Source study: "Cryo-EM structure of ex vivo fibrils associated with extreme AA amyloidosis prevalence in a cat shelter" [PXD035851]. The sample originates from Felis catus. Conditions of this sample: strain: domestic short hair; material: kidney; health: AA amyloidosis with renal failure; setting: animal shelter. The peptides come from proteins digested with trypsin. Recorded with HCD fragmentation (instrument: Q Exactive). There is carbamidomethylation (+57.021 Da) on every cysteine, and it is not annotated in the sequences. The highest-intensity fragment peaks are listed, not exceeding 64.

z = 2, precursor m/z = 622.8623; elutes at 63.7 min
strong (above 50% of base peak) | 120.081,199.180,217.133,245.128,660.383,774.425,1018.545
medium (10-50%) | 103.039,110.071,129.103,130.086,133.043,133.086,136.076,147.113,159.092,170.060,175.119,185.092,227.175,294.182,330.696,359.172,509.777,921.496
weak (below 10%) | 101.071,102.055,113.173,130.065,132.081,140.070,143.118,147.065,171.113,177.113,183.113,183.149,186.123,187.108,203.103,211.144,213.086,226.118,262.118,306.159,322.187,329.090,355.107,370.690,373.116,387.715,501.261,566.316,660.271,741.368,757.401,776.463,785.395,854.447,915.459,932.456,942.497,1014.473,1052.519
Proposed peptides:
  LLPFNPQLFR, probability 99%
Mods: none
Molecular formula: C61H93N15O13
Calculated monoisotopic mass: 1243.7077 Da
Mass error: +1.9 ppm
Observed mass: 1243.710 Da
Residues whose order the peaks leave open: P6-L8
Assignments: [(660.38, "y5+"), (199.18, "a2+"), (217.13, "internal PF-CO"), (774.43, "y6+"), (1018.55, "y8+"), (245.13, "internal PF"), (120.08, "immonium F"), (359.17, "internal PFN"), (509.78, "y8++"), (921.50, "y7+"), (227.18, "b2+"), (175.12, "y1+"), (330.70, "y5++"), (322.19, "y2+"), (501.26, "y8-NH3++"), (757.40, "y6-NH3+"), (183.15, "internal LP-CO"), (387.72, "y6++"), (211.14, "internal LP"), (101.07, "immonium Q"), (262.12, "internal FN"), (226.12, "internal PQ"), (566.32, "y9++")]